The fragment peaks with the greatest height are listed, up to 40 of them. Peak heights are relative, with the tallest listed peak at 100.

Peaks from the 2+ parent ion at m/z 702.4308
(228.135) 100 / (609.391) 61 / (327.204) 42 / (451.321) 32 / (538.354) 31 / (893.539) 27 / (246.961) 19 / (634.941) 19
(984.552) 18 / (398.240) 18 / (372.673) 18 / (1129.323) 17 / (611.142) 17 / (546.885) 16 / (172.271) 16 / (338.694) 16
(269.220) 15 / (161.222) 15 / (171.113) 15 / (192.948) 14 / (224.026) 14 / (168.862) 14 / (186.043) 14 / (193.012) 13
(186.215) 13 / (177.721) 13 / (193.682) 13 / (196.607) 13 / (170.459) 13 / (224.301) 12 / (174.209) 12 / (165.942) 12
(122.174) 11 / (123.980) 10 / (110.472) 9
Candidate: VQVALGNIASK(tmtpro)
Confidence: secure, 99%
Elemental formula: C56[13C]7H111N15[15N]2O18
Error: +0.1 ppm
Cleavages seen: 7 of 10
Measured neutral mass: 1402.847 Da
Residues the ladder does not order: V1-Q2, G6-I8
Explained peaks:
m/z 451.321: y1
m/z 538.354: y2
m/z 609.391: y3
m/z 893.539: y6
m/z 228.135: b2
m/z 327.204: b3
m/z 398.240: b4
m/z 171.113: internal-VA

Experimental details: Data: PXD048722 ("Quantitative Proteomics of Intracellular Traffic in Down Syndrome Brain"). Source species: Mus musculus. Recorded for this sample: strain: Ts65Dn x B6C3F1 offspring; material: cerebral cortex synaptic fraction; extract: Triton-insoluble synaptic fraction. The protease here was trypsin. For these measurements the instrument was Orbitrap Fusion.